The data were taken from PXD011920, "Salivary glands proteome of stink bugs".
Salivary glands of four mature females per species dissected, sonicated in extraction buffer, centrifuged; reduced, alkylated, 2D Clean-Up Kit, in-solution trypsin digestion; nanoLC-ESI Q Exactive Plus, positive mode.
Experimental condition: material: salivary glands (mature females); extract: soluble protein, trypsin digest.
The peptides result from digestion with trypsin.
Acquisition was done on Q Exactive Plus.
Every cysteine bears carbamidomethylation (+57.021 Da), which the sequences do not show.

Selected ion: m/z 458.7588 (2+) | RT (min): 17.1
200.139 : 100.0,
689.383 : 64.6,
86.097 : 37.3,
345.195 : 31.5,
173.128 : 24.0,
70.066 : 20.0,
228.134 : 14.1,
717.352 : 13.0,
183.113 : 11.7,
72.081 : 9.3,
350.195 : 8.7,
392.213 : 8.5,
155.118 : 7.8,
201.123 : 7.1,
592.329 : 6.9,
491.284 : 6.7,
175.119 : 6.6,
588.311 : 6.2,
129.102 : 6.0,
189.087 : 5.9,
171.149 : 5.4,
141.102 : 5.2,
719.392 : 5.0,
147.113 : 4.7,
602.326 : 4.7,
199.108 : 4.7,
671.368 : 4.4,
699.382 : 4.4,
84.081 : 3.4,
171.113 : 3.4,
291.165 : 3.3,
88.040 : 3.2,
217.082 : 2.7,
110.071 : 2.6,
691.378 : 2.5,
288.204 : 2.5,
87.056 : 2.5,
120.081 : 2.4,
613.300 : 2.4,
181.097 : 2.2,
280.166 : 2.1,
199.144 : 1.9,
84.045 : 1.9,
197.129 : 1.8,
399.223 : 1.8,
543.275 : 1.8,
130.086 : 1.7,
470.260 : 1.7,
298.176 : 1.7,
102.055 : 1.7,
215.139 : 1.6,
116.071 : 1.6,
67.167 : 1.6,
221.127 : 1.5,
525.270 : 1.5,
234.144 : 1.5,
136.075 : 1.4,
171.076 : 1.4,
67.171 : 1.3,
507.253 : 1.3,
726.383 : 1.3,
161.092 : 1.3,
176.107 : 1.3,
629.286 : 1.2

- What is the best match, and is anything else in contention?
  NIPTVTGSK
Conf.: secure, 99%

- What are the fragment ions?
  147.113 [y1], 234.144 [y2], 291.165 [y3], 392.213 [y4], 491.284 [y5], 592.329 [y6], 689.383 [y7], 345.195 [y7(2+)], 228.134 [b2], 129.102 [y1-H2O], 130.086 [y1-NH3], 671.368 [y7-H2O], 87.056 [a1], 200.139 [a2], 171.113 [int(PT-CO)], 173.128 [int(TV-CO)], 181.097 [int(PT-H2O)], 183.113 [int(TV-H2O)], 199.108 [int(PT)], 201.123 [int(TV)], 280.166 [int(PTV-H2O)], 298.176 [int(PTV)], 399.223 [int(PTVT)], 543.275 [int(PTVTGS)], 70.066 [imm(P)], 72.081 [imm(V)], 84.081 [imm(K-NH3)], 86.097 [imm(L/I)]